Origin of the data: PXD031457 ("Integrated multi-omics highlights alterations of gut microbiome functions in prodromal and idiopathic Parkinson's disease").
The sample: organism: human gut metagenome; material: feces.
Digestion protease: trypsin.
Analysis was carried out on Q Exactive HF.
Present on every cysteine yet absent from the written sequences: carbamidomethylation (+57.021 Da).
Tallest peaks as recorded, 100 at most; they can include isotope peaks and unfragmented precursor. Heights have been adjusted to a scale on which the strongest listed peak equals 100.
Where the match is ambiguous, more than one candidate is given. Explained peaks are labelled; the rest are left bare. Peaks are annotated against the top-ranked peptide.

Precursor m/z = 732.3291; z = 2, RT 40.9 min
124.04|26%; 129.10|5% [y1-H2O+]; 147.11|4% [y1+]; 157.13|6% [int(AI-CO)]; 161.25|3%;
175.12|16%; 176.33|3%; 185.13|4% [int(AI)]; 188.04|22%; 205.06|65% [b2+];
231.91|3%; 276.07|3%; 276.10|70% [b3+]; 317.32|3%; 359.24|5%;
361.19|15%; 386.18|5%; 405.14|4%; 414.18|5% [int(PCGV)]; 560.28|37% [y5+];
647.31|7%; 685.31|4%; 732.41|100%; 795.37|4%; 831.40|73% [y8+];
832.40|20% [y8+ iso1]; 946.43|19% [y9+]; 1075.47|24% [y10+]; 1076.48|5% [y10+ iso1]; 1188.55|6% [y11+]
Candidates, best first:
* GM(+15.99)AIEDPSSPCGVK (confidence 99%)
PTMs: oxidation on M2
Chemical formula: C59H98N16O23S2
Monoisotopic mass: 1462.6432 Da
Precursor mass error: +0.3 ppm
Matched intensity: 61%